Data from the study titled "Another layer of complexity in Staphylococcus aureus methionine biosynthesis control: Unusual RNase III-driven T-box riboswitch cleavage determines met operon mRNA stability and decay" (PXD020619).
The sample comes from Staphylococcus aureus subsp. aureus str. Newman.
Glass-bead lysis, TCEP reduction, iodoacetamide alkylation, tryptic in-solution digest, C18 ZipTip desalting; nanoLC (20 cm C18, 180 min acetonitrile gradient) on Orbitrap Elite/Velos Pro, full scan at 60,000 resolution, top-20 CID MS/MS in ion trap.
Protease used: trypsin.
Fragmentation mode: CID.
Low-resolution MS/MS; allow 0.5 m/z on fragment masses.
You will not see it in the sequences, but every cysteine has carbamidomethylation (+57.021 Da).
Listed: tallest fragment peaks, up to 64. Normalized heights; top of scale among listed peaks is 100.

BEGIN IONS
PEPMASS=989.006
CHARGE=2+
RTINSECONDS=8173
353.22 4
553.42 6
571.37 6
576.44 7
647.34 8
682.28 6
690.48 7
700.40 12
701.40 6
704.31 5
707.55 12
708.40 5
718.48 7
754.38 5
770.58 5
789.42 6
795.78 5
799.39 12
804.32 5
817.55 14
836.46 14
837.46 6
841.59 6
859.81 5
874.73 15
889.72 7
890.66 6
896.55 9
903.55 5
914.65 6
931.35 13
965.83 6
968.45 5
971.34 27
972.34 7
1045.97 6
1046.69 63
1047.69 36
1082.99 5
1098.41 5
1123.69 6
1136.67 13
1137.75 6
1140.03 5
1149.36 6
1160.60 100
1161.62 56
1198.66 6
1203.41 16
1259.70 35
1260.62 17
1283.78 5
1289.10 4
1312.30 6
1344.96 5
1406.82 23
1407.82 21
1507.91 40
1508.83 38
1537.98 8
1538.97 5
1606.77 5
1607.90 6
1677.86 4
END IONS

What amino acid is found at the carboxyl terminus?
Arginine [R].

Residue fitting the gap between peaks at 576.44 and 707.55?
A residue mass of 131.04, that of methionine (M), matches the observed gap of 131.11.

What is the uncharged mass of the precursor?
1975.997 Da, from (m/z − 1.00728) × 2.

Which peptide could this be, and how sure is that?
EGIAVTFVNPIEMDYIR(+10) (very high, 99%)

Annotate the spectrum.
y4 = 576.44, y5 = 707.55, y6 = 836.46, y8 = 1046.69, y9 = 1160.60, y10 = 1259.70, y11 = 1406.82, y12 = 1507.91, y12^2+ = 754.38, y13 = 1606.77, y14 = 1677.86, b6 = 571.37, b7 = 718.48, b8 = 817.55, b4-18 = 353.22, b6-18 = 553.42, b7-18 = 700.40, b8-18 = 799.39, b9-17 = 914.65, b11-18 = 1123.69, a9 = 903.55, b7-18 isotope = 701.40, y5 isotope = 708.40, y6 isotope = 837.46, y8 isotope = 1047.69, y9 isotope = 1161.62, y10 isotope = 1260.62, y11 isotope = 1407.82, y12 isotope = 1508.83

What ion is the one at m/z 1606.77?
The ion y13 accounts for m/z 1606.77: the last 13 residues (VTFVNPIEMDYIR), charge 1+.

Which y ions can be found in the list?
y4, y5, y6, y8, y9, y10, y11, y12, y13 and y14.

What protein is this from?
DEAD-box ATP-dependent RNA helicase CshA (cshA, Q99SH6), residues 337 to 353.